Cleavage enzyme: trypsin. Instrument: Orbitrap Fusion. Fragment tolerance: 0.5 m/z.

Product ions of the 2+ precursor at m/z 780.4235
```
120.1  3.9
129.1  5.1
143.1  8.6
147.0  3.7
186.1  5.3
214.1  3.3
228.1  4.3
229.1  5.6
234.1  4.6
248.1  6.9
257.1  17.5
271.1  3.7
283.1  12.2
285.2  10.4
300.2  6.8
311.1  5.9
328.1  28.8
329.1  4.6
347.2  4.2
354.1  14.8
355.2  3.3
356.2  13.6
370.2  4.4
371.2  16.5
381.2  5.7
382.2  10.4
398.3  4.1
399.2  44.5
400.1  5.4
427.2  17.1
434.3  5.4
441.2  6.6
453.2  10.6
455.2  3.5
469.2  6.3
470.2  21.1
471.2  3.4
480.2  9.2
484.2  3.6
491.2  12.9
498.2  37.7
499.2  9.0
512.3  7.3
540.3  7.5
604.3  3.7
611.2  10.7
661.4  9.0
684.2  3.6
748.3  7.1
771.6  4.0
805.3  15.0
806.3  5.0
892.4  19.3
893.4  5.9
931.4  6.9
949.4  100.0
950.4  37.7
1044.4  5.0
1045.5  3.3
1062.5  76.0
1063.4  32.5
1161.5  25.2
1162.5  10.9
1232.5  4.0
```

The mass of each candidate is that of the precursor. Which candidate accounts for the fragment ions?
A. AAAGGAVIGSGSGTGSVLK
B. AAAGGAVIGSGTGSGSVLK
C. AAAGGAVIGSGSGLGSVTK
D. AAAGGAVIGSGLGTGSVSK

Chosen: C (AAAGGAVIGSGSGLGSVTK). How many b and y ions match? 17 for A, 15 for B, 21 for C and 16 for D.

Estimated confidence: high
Peak annotations:
129.1 y1-H2O
143.1 b2
147.0 y1
186.1 a3
214.1 b3
248.1 y2
271.1 b4
300.2 a5
328.1 b5
347.2 y3
371.2 a6
381.2 b6-H2O
399.2 b6
400.1 b6 isotope
434.3 y4
470.2 a7
480.2 b7-H2O
491.2 y5
498.2 b7
499.2 b7 isotope
604.3 y6
611.2 b8
661.4 y7
748.3 y8
805.3 y9
806.3 y9 isotope
892.4 y10
893.4 y10 isotope
931.4 y11-H2O
949.4 y11
950.4 y11 isotope
1044.4 y12-H2O
1062.5 y12
1063.4 y12 isotope
1161.5 y13
1162.5 y13 isotope
1232.5 y14